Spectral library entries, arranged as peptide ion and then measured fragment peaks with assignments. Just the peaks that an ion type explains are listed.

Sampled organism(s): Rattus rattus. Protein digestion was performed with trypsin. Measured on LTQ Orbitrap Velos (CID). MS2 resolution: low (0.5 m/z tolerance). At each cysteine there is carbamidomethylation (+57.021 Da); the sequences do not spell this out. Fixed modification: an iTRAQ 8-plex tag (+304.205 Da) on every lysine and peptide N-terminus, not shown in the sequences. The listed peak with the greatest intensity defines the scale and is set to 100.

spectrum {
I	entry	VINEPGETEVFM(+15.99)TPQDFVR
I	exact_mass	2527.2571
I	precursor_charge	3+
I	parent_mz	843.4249
Product m/z	norm. int.	label
404.35	20	b1
421.34	8	y3
517.47	16	b2
536.26	9	y4
569.97	22	y9-H2O^2
579.01	16	y9^2
613.44	7	b3-H2O
619.49	13	y10-H2O^2
628.54	57	y10^2
631.46	11	b3
637.50	31	b9^2
664.46	8	y5
686.87	27	b10^2
760.55	82	b11^2 or b4
761.45	100	y6
762.45	35	y6 isotope
862.49	63	y7
863.53	25	y7 isotope
884.75	39	b13^2 or y15^2
991.49	37	y8-H2O
992.52	20	y8-H2O isotope
1009.51	26	y8
1010.55	15	y8 isotope
1043.58	35	b7
1044.62	15	b7 isotope
1054.76	8	b16^2
1119.34	8	b17-H2O^2
1126.61	7	b8-H2O
1144.60	8	b8
1145.63	7	b8 isotope
1156.55	28	y9
1157.54	20	y9 isotope
1168.80	18	b18-H2O^2
1177.86	91	b18^2
1255.78	11	y10
1256.87	7	y10 isotope
1273.62	30	b9
1274.59	17	b9 isotope
1372.68	50	b10
1373.68	31	b10 isotope
1519.74	11	b11
1520.75	10	b11 isotope
}
Certainty: 0.99

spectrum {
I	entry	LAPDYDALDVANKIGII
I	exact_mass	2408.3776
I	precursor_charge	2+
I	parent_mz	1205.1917
Product m/z	norm. int.	label
390.36	10	a1
418.32	76	b1
419.32	14	b1 isotope
461.35	10	a2
489.33	92	b2
490.32	15	b2 isotope
701.45	48	b4
702.47	10	b4 isotope
847.68	10	y5
961.69	13	y6
979.56	61	b6
980.54	24	b6 isotope
998.33	50	b13^2
1032.75	27	y7
1033.83	9	y7 isotope
1050.54	14	b7
1054.91	61	b14^2
1083.10	16	b15^2
1131.78	61	y8
1132.76	33	y8 isotope
1139.96	67	b16^2
1163.56	26	b8
1164.69	12	b8 isotope
1246.78	22	y9
1247.86	10	y9 isotope
1278.64	75	b9
1279.63	46	b9 isotope
1359.76	14	y10 or b10-H2O
1377.63	29	b10
1378.69	23	b10 isotope
1430.85	53	y11
1431.93	39	y11 isotope
1448.69	16	b11
1449.75	12	b11 isotope
1562.75	19	b12
1563.77	11	b12 isotope
1708.88	35	y13
1709.92	33	y13 isotope
1921.07	100	y15
1922.08	64	y15 isotope
}
Certainty: 0.99

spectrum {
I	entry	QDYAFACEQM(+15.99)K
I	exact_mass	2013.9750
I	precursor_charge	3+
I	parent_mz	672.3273
Product m/z	norm. int.	label
451.44	100	y1
452.44	16	y1 isotope
465.46	21	b5^2
499.52	13	y5-H2O^2
508.43	36	y5^2
543.95	21	y6^2
548.30	12	b2
598.43	62	y2
599.55	19	y2 isotope
617.55	21	y7^2
636.32	10	b8-H2O^2
708.50	9	y3-H2O
709.50	19	b9^2 or y3-NH3
711.48	18	b3
726.54	35	y3
929.58	60	b5
930.56	20	b5 isotope
1000.58	65	b6
1001.55	29	b6 isotope
1015.53	22	y5
1160.55	17	b7
}
Certainty: 0.90